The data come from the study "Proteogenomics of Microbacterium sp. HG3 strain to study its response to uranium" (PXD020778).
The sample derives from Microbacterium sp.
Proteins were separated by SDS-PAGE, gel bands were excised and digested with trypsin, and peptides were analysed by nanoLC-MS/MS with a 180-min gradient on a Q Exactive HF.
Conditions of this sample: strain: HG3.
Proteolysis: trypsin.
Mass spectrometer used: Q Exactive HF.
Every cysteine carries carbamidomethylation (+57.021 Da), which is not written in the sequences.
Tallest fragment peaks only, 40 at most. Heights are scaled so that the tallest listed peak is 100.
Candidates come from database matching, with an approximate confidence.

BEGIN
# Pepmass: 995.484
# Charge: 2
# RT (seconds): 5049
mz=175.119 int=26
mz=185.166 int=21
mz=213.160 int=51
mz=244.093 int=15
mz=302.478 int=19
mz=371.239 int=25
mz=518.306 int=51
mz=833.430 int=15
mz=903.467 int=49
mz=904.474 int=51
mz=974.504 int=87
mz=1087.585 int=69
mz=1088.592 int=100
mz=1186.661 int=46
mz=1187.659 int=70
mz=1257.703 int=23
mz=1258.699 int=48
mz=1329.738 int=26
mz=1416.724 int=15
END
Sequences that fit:
  GADTDDSAAVIAAAQDFPVR | 0.90
Intensity explained: 64% | Cleavages seen: 9 of 19 | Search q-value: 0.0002 | Neutral mass: 1988.953 Da | Residues whose order the peaks leave open: G1-D3, T4-A8, A13-D16, P18-V19
Fragment annotation: [(175.119, "y1"), (185.166, "VI-CO internal"), (213.160, "VI internal"), (244.093, "b3"), (371.239, "y3"), (518.306, "y4"), (903.467, "y8"), (904.474, "y8 isotope"), (974.504, "y9"), (1087.585, "y10"), (1186.661, "y11"), (1257.703, "y12")]